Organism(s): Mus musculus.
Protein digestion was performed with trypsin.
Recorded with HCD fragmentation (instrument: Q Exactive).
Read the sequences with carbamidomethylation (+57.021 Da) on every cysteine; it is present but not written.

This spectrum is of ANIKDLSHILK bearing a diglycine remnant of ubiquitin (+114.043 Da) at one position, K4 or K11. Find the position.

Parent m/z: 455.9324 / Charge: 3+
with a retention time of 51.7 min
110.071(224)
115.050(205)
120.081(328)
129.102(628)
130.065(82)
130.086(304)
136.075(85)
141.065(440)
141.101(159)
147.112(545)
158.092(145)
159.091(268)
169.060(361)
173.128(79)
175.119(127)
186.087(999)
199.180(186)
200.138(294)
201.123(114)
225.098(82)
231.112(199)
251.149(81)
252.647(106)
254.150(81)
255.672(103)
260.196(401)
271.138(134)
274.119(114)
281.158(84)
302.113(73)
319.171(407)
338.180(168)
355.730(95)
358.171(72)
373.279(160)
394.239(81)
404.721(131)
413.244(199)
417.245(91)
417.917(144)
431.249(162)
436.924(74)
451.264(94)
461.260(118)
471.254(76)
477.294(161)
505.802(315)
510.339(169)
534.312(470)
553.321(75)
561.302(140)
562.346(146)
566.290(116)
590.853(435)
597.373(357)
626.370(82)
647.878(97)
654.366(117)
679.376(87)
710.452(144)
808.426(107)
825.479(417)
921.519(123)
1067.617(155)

Modification site K4, peptide ANIK(gg)DLSHILK. The ion evidence from y1+ at 147.112, y2+ at 260.196 and y7+ at 825.479 matches a modified K4 and not a modification on K11.

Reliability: very strong, 99%
Labelled peaks:
m/z 186.087: b2+
m/z 129.102: y1-H2O+
m/z 147.112: y1+
m/z 534.312: y8++
m/z 590.853: y9++
m/z 825.479: y7+
m/z 260.196: y2+
m/z 169.060: b2-NH3+
m/z 597.373: y5+
m/z 130.086: y1-NH3+
m/z 110.071: immonium H
m/z 413.244: y7++
m/z 510.339: y4+
m/z 338.180: internal-LSH
m/z 373.279: y3+
m/z 1067.617: y8+
m/z 158.092: a2+
m/z 710.452: y6+
m/z 201.123: internal-LS
m/z 255.672: y4++
m/z 647.878: y10++
m/z 355.730: y6++
m/z 451.264: internal-LSHI
m/z 281.158: b3-H2O+
m/z 225.098: internal-SH
m/z 251.149: internal-HI
m/z 394.239: y9+++
m/z 173.128: internal-LS-CO
m/z 471.254: internal-IK(gg)D
m/z 358.171: internal-K(gg)D